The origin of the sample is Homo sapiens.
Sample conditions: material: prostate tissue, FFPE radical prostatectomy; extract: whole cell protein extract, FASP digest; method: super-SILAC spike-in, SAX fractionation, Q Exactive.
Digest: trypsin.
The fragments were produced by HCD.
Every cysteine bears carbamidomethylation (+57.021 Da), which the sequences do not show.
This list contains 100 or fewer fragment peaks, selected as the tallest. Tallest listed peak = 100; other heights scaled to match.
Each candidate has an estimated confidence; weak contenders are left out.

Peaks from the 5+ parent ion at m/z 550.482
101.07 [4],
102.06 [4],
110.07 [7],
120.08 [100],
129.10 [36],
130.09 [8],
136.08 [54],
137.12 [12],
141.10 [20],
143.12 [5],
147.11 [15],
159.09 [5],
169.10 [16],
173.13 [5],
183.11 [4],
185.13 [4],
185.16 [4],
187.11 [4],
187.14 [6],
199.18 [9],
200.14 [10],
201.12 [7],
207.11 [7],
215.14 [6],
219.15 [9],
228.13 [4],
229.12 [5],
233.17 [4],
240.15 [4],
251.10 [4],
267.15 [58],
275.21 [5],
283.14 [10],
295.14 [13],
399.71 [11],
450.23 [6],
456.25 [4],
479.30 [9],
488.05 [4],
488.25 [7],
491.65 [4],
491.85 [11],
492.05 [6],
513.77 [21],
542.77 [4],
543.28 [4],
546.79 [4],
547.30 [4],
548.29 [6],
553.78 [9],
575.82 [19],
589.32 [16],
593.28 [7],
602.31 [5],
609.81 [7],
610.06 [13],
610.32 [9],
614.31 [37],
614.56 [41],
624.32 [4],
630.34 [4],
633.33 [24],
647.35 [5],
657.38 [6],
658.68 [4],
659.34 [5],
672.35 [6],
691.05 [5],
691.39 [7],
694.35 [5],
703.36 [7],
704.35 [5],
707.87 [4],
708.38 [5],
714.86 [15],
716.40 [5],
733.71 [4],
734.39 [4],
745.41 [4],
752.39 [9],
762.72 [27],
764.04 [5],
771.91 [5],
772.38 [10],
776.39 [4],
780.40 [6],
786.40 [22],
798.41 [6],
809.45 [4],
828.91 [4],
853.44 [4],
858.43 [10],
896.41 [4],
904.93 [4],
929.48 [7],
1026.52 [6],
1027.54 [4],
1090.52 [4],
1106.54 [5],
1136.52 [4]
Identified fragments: 147.11 is y1; 275.21 is y2; 479.30 is y4; 240.15 is y4++; 547.30 is y9++; 575.82 is y10++; 633.33 is y11++; 714.86 is y12++; 772.38 is y13++; 828.91 is y14++; 733.71 is y19+++; 762.72 is y20+++; 786.40 is y21+++; 491.65 is y22^5; 295.14 is b2; 129.10 is y1-H2O; 130.09 is y1-NH3; 624.32 is y11-H2O++; 267.15 is a2; 102.06 is imm E; 120.08 is imm F; 136.08 is imm Y; 491.85 is y22^5 isotope; 492.05 is y22^5 2nd isotope
Best hit: FFPASADRTVIDYN[Deamidated]GERTLDGFKK (prob. 0.99)
Share of listed intensity explained: 45%; Backbone bonds with an ion: 13 of 23; Protein: Protein disulfide-isomerase (P4HB, P07237); Residues: 445-468; Precursor neutral mass: 2747.374 Da; Residues whose order the peaks leave open: A6-V10, E16-D20, G21-F22